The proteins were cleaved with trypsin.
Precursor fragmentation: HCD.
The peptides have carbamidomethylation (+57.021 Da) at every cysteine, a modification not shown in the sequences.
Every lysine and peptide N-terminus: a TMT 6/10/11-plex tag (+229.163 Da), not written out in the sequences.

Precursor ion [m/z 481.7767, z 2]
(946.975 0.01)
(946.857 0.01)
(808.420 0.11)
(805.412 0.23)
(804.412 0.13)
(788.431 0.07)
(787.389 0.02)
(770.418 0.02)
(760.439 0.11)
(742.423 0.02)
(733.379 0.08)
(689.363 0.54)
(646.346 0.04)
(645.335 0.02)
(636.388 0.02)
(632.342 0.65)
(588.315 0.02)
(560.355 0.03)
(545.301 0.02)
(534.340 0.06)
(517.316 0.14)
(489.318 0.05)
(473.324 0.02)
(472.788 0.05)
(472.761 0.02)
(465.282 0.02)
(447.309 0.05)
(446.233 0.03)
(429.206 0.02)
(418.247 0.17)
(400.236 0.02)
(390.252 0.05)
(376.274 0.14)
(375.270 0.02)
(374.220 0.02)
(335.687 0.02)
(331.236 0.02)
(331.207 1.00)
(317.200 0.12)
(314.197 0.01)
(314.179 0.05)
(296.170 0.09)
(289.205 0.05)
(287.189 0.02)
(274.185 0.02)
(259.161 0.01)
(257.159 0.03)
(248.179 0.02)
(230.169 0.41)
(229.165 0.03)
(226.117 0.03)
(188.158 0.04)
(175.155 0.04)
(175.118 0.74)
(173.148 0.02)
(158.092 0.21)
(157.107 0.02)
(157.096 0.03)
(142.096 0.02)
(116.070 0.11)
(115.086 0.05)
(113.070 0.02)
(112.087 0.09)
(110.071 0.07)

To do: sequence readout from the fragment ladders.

The 2+ precursor ion, m/z 481.7767, has neutral mass 961.539 Da.

The y series goes from the C-terminus, and its starting value is water plus a proton (19.018):
y1 175.118: +156.100 = R
y2 274.185: +99.067 = V
y3 331.207: +57.022 = G
y4 446.233: +115.026 = D
y5 545.301: +99.068 = V
y6 646.346: +101.045 = T
Going from the last y ion to the whole peptide (MH+): 316.20 = S with the terminal +229.16

The b ions, taken from the N-terminus, build up from a proton (1.007):
b1 317.200: +316.193 = S with the terminal +229.16
b2 418.247: +101.047 = T
b3 517.316: +99.069 = V
b4 632.342: +115.026 = D
b5 689.363: +57.021 = G
b6 788.431: +99.068 = V
End of the b ladder to MH+ - H2O: 156.10 = R

This spectrum was matched to STVDGVR, which has a computed mass of 961.540 Da.

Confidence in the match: 99%
Peaks accounted for: immonium R-NH3 = 112.087, internal GV = 157.096, y1-H2O = 157.107, y1-NH3 = 158.092, y1 = 175.118, whole tag = 230.169, y2-NH3 = 257.159, y2 = 274.185, a1 = 289.205, y3-NH3 = 314.179, b1 = 317.200, y3 = 331.207, a2 = 390.252, b2-H2O = 400.236, b2 = 418.247, y4-NH3 = 429.206, y4 = 446.233, a3 = 489.318, b3 = 517.316, y5 = 545.301, b4 = 632.342, y6 = 646.346, b5 = 689.363, a6 = 760.439, b6-H2O = 770.418, b6 = 788.431